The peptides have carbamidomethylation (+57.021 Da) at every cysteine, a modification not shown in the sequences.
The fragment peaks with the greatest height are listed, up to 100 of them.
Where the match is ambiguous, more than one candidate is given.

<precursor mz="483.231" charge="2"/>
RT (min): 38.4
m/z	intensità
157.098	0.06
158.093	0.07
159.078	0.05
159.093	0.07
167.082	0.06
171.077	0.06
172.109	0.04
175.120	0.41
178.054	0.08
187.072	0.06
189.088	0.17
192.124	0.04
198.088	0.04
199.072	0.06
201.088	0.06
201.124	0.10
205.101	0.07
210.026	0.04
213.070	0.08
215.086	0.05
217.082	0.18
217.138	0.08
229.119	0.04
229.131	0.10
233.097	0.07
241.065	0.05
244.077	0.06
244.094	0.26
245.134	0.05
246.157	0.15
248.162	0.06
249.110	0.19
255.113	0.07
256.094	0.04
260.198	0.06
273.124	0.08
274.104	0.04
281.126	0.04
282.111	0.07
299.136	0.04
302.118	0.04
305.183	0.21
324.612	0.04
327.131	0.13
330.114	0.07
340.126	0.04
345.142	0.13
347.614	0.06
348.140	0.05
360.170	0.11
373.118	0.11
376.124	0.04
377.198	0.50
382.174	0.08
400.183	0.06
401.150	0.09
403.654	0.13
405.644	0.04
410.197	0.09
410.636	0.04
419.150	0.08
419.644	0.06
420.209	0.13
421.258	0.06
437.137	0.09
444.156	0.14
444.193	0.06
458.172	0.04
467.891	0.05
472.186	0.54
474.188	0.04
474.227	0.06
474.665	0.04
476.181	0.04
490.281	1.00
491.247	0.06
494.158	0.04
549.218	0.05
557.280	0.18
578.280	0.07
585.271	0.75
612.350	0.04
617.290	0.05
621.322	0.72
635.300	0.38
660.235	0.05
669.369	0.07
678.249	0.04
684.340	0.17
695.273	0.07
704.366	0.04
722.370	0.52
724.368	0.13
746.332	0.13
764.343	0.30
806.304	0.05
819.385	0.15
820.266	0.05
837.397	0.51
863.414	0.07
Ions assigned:
175.12	y1 +R
246.16	y2 +A
377.20	y3 +M
490.28	y4 +I
621.32	y5 +M
722.37	y6 +T
837.40	y7 +D
244.09	b3 +GAD
345.14	b4 +T
476.18	b5 +M
158.09	y1-NH3
229.13	y2-NH3
360.17	y3-NH3
704.37	y6-H2O
819.39	y7-H2O
410.20	y7-H2O 2+
327.13	b4-H2O
458.17	b5-H2O
474.23	precursor-H2O 2+
159.08	internal AD-CO
187.07	internal AD
189.09	internal DT-CO
199.07	internal DT-H2O
205.10	internal TM-CO
215.09	internal TM-H2O
217.08	internal DT
217.14	internal MI-CO
233.10	internal TM
245.13	internal MI
ID: GADTMIMAR (0.99)
Modifications: none
Matched intensity: 47%
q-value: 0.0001
Source protein: Phospholipid-transporting ATPase (CHLRE_16g656500v5, A0A2K3CT80)
Residues the ladder does not order: G1-A2

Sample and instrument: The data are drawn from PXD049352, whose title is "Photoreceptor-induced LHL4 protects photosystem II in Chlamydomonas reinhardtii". Sample organism: Chlamydomonas reinhardtii. The proteins had been digested by trypsin. The instrument used was Orbitrap Exploris 480.